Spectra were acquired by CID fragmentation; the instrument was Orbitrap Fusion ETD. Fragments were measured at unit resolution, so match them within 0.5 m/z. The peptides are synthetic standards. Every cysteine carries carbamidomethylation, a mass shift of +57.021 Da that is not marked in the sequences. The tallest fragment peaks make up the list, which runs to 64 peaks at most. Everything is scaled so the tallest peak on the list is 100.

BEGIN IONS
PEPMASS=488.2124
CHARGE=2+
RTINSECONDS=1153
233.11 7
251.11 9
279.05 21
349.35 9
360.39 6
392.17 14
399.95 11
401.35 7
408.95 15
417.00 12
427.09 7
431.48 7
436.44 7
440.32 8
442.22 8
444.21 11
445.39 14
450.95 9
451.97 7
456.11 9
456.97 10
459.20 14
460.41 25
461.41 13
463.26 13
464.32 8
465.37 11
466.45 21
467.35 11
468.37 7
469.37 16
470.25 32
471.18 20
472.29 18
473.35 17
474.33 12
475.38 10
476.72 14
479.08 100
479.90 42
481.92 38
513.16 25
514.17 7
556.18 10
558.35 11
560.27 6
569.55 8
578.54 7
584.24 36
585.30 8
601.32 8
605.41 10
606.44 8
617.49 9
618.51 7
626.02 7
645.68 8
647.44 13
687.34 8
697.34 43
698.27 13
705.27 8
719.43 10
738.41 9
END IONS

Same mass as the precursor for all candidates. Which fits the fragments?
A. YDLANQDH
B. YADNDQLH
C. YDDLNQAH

Answer: A
b and y ion matches: 8 for A, 2 for B and 4 for C.

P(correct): 98%
Fragment annotation:
251.11 → a2
279.05 → b2
349.35 → y6++
392.17 → b3
463.26 → b4
479.08 → prec-H2O++
513.16 → y4
514.17 → y4 M+1
560.27 → b5-NH3
584.24 → y5
585.30 → y5 M+1
687.34 → b6-H2O
697.34 → y6
698.27 → y6 M+1
705.27 → b6